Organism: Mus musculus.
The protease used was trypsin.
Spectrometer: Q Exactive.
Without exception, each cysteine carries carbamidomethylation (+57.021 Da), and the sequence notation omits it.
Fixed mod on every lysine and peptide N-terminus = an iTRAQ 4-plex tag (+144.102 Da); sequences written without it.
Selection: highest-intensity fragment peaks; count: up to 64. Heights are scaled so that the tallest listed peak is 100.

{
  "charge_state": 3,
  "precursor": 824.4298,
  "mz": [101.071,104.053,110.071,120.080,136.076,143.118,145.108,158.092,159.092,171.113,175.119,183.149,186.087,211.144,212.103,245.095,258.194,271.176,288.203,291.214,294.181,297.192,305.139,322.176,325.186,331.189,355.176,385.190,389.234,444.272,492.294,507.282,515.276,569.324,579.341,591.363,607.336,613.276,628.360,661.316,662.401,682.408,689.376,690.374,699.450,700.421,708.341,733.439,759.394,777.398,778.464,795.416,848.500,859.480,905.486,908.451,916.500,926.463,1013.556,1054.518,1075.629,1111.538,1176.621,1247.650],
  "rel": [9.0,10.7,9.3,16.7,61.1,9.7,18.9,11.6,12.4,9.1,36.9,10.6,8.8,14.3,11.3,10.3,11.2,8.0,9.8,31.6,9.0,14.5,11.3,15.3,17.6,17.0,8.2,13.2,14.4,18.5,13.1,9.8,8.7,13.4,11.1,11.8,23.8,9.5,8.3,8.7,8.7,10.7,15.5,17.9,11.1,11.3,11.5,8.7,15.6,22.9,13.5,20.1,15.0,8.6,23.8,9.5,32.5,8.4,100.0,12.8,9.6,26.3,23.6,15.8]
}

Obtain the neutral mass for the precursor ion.
Multiplying (m/z − 1.00728) by 3 gives a neutral mass of 2470.268 Da.

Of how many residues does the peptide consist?
20 residues.

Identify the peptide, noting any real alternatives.
WLYTSMQGIAYPGGICQILR (99%)

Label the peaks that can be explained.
{"y1": 175.119, "y2": 288.203, "y5": 689.376, "y7": 859.480, "y8": 916.500, "y9": 1013.556, "y9++": 507.282, "y10": 1176.621, "y11": 1247.650, "b1": 331.189, "b2": 444.272, "b3": 607.336, "b5": 795.416, "b6": 926.463, "b7": 1054.518, "b8": 1111.538, "y1-NH3": 158.092, "y2-NH3": 271.176, "b4-H2O": 690.374, "b5-H2O": 777.398, "b6-H2O": 908.451, "a3": 579.341, "int GI-CO": 143.118, "int GI": 171.113, "int QG": 186.087, "int PGG": 212.103, "int PGGI": 325.186, "int PGGICQ": 613.276, "Imm-Q": 101.071, "Imm-M": 104.053, "Imm-Y": 136.076, "Imm-W": 159.092, "cleaved tag": 145.108}

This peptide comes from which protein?
Disintegrin and metalloproteinase domain-containing protein 7 (Adam7, O35227), residues 295 to 314.

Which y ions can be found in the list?
y1, y2, y5, y7, y8, y9, y10 and y11.

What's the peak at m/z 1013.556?
m/z 1013.556 is y9: the last 9 residues (PGGICQILR), charge 1+.

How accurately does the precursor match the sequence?
Taking 824.4280 as the calculated m/z, the error equals +2.1 ppm.